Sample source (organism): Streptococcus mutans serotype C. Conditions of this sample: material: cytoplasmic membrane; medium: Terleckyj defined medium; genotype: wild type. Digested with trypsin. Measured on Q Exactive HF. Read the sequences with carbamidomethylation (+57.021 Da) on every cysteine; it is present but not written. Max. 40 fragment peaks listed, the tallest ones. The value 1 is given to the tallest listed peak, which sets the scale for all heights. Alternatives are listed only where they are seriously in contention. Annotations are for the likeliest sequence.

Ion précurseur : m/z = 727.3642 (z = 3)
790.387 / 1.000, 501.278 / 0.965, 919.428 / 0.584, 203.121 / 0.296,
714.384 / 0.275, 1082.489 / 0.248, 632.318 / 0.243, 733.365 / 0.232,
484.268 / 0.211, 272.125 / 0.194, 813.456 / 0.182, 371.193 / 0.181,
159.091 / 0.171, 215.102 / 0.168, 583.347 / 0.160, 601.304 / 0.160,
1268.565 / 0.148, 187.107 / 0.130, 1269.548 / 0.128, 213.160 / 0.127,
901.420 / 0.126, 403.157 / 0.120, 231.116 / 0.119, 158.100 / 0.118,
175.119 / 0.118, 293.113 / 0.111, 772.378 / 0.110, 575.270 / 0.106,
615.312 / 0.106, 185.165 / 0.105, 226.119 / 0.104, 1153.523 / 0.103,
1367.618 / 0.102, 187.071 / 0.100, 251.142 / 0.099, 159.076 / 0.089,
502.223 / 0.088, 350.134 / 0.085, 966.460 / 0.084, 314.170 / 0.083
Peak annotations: 175.119 = y1+, 501.278 = y4+, 251.142 = y4++, 632.318 = y5+, 733.365 = y6+, 790.387 = y7+, 919.428 = y8+, 1082.489 = y9+, 1153.523 = y10+, 1268.565 = y11+, 1367.618 = y12+, 231.116 = b2+, 601.304 = b6+, 714.384 = b7+, 813.456 = b8+, 772.378 = y7-H2O+, 901.420 = y8-H2O+, 203.121 = a2+, 159.076 = internal-GT, 185.165 = internal-VL-CO, 187.071 = internal-DA, 187.107 = internal-VD-CO, 213.160 = internal-VL, 215.102 = internal-VD, 226.119 = internal-PQ, 272.125 = internal-VDG, 293.113 = internal-YE, 314.170 = internal-VVD, 350.134 = internal-DAY, 371.193 = internal-VDGV
Assignment: MVDGVVLVVDAYEGTMPQTR (almost certain, 99%)
Formula: C94H154N24O31S2; Calculated monoisotopic mass: 2179.0653 Da; Mass error: +2.5 ppm; Cleavages seen: 13 of 19; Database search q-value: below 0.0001; Species: Streptococcus mutans; Residues whose order the peaks leave open: M1-V2, D3-V6, P17-T19